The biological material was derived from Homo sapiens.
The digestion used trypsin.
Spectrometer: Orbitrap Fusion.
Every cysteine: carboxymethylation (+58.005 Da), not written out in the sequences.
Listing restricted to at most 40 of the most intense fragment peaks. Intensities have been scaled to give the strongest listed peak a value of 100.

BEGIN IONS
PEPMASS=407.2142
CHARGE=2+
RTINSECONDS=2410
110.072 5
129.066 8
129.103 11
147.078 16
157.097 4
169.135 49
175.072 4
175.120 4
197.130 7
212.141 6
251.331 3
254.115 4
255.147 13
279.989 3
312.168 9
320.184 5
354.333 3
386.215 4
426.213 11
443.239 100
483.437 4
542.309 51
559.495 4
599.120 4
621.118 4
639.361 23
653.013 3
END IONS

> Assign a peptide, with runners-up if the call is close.
SSPVGGGPR
Match confidence: 99%

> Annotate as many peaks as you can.
VG-CO internal at 129.103, a2+ at 147.078, VG internal at 157.097, PV-CO internal at 169.135, b2+ at 175.072, y1+ at 175.120, PV internal at 197.130, b3-H2O+ at 254.115, y2-NH3+ at 255.147, y3-NH3+ at 312.168, y7++ at 320.184, y4+ at 386.215, y5-NH3+ at 426.213, y5+ at 443.239, y6+ at 542.309, y7+ at 639.361

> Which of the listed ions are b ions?
b2.

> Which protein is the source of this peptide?
Cdc42 effector protein 1 (CDC42EP1, Q00587), residues 302 to 310.

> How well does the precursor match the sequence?
Computed m/z 407.2143, giving -0.3 ppm error.

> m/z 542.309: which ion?
The m/z 542.309 peak is y6+, meaning the last 6 residues (VGGGPR), charge 1+.